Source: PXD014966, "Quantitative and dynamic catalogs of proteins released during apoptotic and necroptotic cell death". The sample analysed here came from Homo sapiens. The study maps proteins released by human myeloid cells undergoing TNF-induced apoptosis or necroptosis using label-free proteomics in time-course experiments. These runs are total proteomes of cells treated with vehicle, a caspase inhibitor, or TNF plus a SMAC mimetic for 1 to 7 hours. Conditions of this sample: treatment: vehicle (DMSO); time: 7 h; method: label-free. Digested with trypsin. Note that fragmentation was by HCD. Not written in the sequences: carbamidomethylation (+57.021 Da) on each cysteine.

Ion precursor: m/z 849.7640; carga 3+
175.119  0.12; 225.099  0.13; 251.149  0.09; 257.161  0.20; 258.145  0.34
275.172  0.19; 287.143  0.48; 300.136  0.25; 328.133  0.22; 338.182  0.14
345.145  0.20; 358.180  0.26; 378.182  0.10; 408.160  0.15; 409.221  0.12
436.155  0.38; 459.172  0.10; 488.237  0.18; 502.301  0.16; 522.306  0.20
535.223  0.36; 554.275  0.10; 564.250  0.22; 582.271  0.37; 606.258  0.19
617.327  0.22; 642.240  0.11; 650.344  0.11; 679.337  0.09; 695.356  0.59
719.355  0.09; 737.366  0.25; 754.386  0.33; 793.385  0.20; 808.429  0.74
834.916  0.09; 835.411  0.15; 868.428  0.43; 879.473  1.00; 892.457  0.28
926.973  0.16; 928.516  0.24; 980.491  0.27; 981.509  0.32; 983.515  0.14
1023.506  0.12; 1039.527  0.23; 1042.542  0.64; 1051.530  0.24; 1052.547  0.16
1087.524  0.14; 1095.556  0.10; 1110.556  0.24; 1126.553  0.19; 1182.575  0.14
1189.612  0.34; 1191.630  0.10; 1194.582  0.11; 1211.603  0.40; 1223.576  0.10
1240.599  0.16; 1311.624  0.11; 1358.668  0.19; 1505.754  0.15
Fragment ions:
275.172,y2
502.301,y4
617.327,y5
754.386,y6
868.428,y7
981.509,y8
1110.556,y9
1211.603,y10
1358.668,y11
1505.754,y12
926.973,y15++
983.515,y16++
1095.556,y18++
287.143,b2
358.180,b3
582.271,b5
695.356,b6
879.473,b8
1042.542,b9
1189.612,b10
1023.506,b17++
1087.524,b18++
257.161,y2-H2O
258.145,y2-NH3
737.366,y6-NH3
1194.582,y10-NH3
554.275,a5
225.099,int(SH)
251.149,int(HL)
338.182,int(SHL)
409.221,int(IASH)
Proposed sequence: (ac)-MIASHLLAYFFTELNHDQVQK
P(correct): 99%
Also possible: none
Elemental formula: C117H175N29O33S | Precursor mass error: +2.9 ppm | Intensity explained: 57% | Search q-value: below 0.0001 | Source protein: Hexokinase-2 (HK2, P52789) | Species: Homo sapiens | Measured neutral mass: 2546.270 Da | Order not shown by the fragments: M1-I2, S4-H5, L7-A8, Q20-K21